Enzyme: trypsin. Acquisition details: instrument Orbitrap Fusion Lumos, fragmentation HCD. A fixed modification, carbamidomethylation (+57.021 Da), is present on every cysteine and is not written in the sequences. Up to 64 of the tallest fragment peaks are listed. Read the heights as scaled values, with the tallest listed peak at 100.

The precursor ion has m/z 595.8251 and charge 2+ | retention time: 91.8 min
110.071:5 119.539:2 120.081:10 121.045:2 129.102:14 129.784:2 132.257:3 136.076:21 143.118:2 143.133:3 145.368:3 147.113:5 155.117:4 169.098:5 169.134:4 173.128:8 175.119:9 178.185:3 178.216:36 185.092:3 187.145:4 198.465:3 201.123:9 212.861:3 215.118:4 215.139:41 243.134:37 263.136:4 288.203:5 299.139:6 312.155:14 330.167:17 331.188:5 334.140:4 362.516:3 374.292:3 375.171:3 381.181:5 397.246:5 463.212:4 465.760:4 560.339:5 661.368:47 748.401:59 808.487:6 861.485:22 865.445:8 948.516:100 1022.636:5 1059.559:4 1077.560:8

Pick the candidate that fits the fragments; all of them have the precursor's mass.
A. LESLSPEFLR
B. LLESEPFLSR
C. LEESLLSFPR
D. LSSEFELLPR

Candidate A. b and y ions with a match: 10 for A, 3 for B, 4 for C and 3 for D.

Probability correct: 0.99
Peaks accounted for:
m/z 120.081: immonium F
m/z 173.128: SL-CO internal
m/z 175.119: y1
m/z 185.092: SP internal
m/z 201.123: SL internal
m/z 215.139: a2
m/z 243.134: b2
m/z 288.203: y2
m/z 312.155: b3-H2O
m/z 330.167: b3
m/z 331.188: y5++
m/z 465.760: y8-H2O++
m/z 661.368: y5
m/z 748.401: y6
m/z 861.485: y7
m/z 948.516: y8
m/z 1077.560: y9